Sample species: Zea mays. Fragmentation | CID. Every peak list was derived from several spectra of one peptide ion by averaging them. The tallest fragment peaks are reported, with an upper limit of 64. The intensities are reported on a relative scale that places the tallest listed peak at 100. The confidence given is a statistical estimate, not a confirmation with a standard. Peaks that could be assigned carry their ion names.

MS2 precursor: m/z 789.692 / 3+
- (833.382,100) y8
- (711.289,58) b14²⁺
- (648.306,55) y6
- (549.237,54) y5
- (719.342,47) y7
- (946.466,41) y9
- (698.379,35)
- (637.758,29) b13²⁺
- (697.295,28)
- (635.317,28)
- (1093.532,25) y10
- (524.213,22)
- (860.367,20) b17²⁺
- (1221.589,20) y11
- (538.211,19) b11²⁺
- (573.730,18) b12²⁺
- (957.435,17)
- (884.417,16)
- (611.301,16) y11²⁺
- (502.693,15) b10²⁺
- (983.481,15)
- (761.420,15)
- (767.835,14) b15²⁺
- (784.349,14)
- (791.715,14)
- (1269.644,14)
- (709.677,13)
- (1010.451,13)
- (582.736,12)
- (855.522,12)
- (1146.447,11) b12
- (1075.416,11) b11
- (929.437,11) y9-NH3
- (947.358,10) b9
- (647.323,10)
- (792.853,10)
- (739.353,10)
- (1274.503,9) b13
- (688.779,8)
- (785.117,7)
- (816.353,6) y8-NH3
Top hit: FNHASADGM(+15.99)GAAQFINAVGDMAR
Assignment confidence: 99%
PTMs: oxidation on M9; Theoretical neutral mass: 2366.0532 Da; Matched intensity: 65%; Cleavages seen: 10 of 22